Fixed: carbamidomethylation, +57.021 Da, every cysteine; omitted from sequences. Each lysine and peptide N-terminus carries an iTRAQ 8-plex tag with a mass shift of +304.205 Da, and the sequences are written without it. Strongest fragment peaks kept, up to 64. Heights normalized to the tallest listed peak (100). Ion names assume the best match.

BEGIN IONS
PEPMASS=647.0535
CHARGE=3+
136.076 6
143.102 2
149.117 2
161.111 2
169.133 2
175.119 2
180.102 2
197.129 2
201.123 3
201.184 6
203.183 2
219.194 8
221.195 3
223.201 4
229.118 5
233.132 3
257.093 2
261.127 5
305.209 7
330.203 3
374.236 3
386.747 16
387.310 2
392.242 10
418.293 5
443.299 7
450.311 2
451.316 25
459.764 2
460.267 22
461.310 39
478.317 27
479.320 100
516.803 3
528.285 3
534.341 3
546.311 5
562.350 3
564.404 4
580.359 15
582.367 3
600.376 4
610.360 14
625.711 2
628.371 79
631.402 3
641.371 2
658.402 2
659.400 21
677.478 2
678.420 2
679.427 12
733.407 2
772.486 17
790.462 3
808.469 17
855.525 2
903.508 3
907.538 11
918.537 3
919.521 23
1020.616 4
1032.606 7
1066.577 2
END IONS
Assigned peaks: 451.316 [y1 +K], 580.359 [y2 +E], 679.427 [y3 +V], 808.469 [y4 +E], 907.538 [y5 +V], 1020.616 [y6 +I], 392.242 [b1 +S], 546.311 [b3 +PG], 659.400 [b4 +I], 772.486 [b5 +L], 919.521 [b6 +M(ox)], 1032.606 [b7 +I], 562.350 [y2-H2O], 790.462 [y4-H2O], 855.525 [b6-CH4SO], 631.402 [a4], 641.371 [parent-NH3 3+], 528.285 [int PGILM(ox)], 305.209 [tag ion]
First choice: SPGILM(ox)IVEVEK (99%)
Mods: oxidation on M6 | Bond coverage: 10 of 11 | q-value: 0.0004 | Organism: Phaeodactylum tricornutum

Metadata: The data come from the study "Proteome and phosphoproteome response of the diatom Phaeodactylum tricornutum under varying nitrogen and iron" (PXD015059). The sample originates from Phaeodactylum tricornutum. Conditions of this sample: material: cells. Digestion was done with trypsin. MS instrument: LTQ Orbitrap Velos.